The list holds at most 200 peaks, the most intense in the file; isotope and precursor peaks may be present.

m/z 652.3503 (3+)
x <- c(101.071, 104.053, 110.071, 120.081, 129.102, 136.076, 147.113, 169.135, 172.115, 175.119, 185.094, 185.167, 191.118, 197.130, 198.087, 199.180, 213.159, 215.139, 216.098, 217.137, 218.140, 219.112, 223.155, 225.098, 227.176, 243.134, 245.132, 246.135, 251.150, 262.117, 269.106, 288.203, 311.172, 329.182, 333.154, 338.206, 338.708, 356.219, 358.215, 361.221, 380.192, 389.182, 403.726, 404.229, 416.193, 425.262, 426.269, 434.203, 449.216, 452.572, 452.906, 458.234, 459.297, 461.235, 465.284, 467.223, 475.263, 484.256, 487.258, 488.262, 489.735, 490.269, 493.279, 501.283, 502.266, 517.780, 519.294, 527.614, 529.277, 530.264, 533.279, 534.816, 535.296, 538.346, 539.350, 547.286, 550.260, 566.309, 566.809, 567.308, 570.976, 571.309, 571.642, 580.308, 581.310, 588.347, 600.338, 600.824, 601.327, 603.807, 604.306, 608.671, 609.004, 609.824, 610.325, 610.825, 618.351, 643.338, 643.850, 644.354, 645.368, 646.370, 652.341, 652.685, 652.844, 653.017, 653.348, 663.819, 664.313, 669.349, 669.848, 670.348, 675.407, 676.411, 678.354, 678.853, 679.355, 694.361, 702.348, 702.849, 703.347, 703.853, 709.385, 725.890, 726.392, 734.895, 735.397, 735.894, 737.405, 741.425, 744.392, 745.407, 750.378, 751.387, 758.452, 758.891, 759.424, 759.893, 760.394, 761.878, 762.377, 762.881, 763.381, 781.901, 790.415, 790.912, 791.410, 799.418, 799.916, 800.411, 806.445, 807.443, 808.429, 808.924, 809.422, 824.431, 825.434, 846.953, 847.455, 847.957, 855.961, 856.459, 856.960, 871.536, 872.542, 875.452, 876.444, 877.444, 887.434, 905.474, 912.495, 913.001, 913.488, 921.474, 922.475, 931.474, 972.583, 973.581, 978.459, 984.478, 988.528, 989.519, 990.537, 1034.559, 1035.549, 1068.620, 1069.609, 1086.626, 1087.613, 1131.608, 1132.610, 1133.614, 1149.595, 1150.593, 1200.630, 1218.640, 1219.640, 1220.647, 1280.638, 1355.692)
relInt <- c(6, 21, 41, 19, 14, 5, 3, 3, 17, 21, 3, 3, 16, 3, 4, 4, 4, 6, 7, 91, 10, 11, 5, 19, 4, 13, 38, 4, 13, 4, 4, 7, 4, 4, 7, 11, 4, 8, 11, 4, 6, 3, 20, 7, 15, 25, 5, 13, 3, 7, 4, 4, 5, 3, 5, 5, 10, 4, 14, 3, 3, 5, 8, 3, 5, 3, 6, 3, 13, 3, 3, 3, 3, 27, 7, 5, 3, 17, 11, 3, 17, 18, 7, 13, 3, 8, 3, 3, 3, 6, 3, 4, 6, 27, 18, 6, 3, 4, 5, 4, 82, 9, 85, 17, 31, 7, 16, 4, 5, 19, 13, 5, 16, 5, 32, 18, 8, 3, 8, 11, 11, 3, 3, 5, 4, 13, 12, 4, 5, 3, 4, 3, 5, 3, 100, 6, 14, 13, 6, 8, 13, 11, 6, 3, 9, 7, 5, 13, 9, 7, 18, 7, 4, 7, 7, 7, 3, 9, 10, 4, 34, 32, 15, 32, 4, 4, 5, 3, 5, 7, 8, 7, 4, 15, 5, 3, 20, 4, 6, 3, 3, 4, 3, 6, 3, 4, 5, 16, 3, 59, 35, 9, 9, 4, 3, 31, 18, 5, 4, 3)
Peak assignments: 175.119 y1 +R, 288.203 y2 +L, 425.262 y3 +H, 538.346 y4 +L, 675.407 y5 +H, 338.206 y5++, 806.445 y6 +M, 403.726 y6++, 461.235 y7++ +D, 1131.608 y9 +PL, 566.309 y9++, 1218.640 y10 +S, 609.824 y10++, 1355.692 y11 +H, 678.354 y11++, 734.895 y12++ +L, 799.418 y13++ +E, 533.279 y13+++, 855.961 y14++ +L, 570.976 y14+++, 912.495 y15++ +I, 608.671 y15+++, 245.132 b2 +MI, 358.215 b3 +L, 487.258 b4 +E, 600.338 b5 +L, 737.405 b6 +H, 824.431 b7 +S, 1149.595 b10 +PLD, 1280.638 b11 +M, 1200.630 y10-H2O, 600.824 y10-H2O++, 669.349 y11-H2O++, 725.890 y12-H2O++, 790.415 y13-H2O++, 846.953 y14-H2O++, 217.137 a2, 185.094 int SP, 199.180 int IL-CO, 215.139 int LE-CO, 223.155 int LH-CO, 225.098 int HS, 227.176 int IL, 243.134 int LE, 251.150 int LH, 269.106 int MH, 356.219 int ILE, 380.192 int ELH, 467.223 int ELHS, 493.279 int LELH, 104.053 immonium M, 110.071 immonium H, 218.140 a2 isotope, 246.135 b2 isotope, 338.708 y5++ isotope, 404.229 y6++ isotope, 426.269 y3 isotope, 488.262 b4 isotope, 539.350 y4 isotope, 566.809 y9++ isotope, 567.308 y9++ 2nd isotope, 571.309 y14+++ isotope, 571.642 y14+++ 2nd isotope, 601.327 y10-H2O++ isotope, 609.004 y15+++ isotope, 610.325 y10++ isotope, 610.825 y10++ 2nd isotope, 669.848 y11-H2O++ isotope, 670.348 y11-H2O++ 2nd isotope, 676.411 y5 isotope, 678.853 y11++ isotope, 679.355 y11++ 2nd isotope, 726.392 y12-H2O++ isotope, 735.397 y12++ isotope, 735.894 y12++ 2nd isotope, 790.912 y13-H2O++ isotope, 791.410 y13-H2O++ 2nd isotope, 799.916 y13++ isotope, 800.411 y13++ 2nd isotope, 807.443 y6 isotope, 825.434 b7 isotope, 847.455 y14-H2O++ isotope, 847.957 y14-H2O++ 2nd isotope, 856.459 y14++ isotope, 856.960 y14++ 2nd isotope, 913.001 y15++ isotope, 1132.610 y9 isotope, 1133.614 y9 2nd isotope, 1150.593 b10 isotope, 1219.640 y10 isotope, 1220.647 y10 2nd isotope
Proposed peptide: MILELHSPLDMHLHLR - 0.99
Mods: none
Molecular formula: C87H143N25O22S2
Error: +0.5 ppm
Cleavages seen: 14 of 15
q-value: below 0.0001
Precursor neutral mass: 1954.029 Da
Probable second peptide in the scan: AFNTLIGLNSVR (2+, m/z 652.87): 219.112 b2, 333.154 b3, 361.221 y3, 434.203 b4, 475.263 y4, 547.286 b5, 588.347 y5, 645.368 y6, 758.452 y7, 871.536 y8, 972.583 y9, 1086.626 y10

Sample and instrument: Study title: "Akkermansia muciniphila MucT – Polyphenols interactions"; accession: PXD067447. The biological material was derived from Akkermansia muciniphila ATCC BAA-835. Recorded for this sample: strain: MucT (ATCC BAA-835); material: cells; medium: basal medium; treatment: vehicle control; time: 21 h. Protease used: trypsin. Measured on Orbitrap Exploris 480 (HCD).